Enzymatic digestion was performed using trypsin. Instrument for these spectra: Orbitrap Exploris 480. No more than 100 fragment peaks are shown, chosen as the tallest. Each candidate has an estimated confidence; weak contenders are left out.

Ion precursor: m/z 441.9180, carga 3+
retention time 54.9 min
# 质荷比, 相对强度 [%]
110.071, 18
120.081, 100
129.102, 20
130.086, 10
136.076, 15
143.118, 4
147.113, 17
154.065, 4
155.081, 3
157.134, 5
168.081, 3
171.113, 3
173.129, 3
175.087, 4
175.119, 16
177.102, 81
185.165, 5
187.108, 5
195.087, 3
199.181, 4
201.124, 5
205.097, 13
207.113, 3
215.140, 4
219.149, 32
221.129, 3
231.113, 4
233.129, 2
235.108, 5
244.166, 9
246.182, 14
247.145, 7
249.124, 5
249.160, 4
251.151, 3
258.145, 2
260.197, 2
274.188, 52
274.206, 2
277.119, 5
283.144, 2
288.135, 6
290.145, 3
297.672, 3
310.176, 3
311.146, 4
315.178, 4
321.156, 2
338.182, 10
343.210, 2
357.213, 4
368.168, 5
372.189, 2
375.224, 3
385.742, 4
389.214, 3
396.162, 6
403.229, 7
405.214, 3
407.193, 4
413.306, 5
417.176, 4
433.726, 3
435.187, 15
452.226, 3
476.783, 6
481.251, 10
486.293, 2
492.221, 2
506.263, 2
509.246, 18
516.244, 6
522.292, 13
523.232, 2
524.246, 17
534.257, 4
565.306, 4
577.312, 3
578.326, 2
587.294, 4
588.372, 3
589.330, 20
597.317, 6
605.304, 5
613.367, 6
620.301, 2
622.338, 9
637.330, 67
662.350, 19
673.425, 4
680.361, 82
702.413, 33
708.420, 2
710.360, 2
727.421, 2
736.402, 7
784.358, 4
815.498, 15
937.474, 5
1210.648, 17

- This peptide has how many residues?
  It contains 12 residues.

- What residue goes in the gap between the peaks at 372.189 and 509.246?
  Delta = 137.057; match: histidine (H) (residue mass 137.059).

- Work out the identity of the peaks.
  110.071 is immonium H; 143.118 is a2; 171.113 is b2; 175.119 is y1; 258.145 is b3; 274.188 is y2; 372.189 is b4; 389.214 is y3; 396.162 is int GSNH; 452.226 is int SNHL; 476.783 is y8^2; 481.251 is a5; 492.221 is b5-NH3; 509.246 is b5; 589.330 is y5; 597.317 is y11-NH3^2; 605.304 is b6-NH3; 702.413 is y6; 815.498 is y7; 1210.648 is y11

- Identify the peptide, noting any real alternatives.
  IGSNHLISIDVR 99%